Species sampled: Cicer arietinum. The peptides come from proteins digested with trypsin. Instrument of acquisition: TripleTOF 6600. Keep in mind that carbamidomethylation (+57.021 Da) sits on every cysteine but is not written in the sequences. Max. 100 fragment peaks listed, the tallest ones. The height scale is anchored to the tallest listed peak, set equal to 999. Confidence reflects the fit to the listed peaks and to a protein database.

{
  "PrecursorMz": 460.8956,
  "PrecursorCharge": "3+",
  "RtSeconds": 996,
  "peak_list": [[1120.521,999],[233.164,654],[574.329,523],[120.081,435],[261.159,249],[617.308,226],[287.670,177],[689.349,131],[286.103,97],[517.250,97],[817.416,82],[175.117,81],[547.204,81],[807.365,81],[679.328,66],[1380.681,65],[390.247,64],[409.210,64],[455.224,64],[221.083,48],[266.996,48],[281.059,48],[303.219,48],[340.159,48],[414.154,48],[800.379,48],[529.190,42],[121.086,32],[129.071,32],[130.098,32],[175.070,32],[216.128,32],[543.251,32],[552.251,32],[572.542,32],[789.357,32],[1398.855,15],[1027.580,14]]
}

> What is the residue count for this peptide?
The peptide has 12 residues.

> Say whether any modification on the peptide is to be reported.
No, none.

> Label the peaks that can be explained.
175.117	y1 +R
303.219	y2 +K
390.247	y3 +S
574.329	y5 +PS
287.670	y5 2+
689.349	y6 +D
817.416	y7 +Q
409.210	y7 2+
517.250	y9 2+ +SE
1120.521	y10 +S
617.308	y11 2+ +L
261.159	b2 +FL
807.365	b7
800.379	y7-NH3
552.251	y10-NH3 2+
789.357	b7-H2O
233.164	a2
455.224	precursor-NH3 3+
1380.681	precursor
175.070	SS internal
120.081	imm F

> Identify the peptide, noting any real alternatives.
1) FLSSEQDPSSKR - 99%

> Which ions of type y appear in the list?
y1, y2, y3, y5, y6, y7, y9, y10 and y11.

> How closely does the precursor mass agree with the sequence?
Calculated m/z 460.8966 implies an error of -2.3 ppm.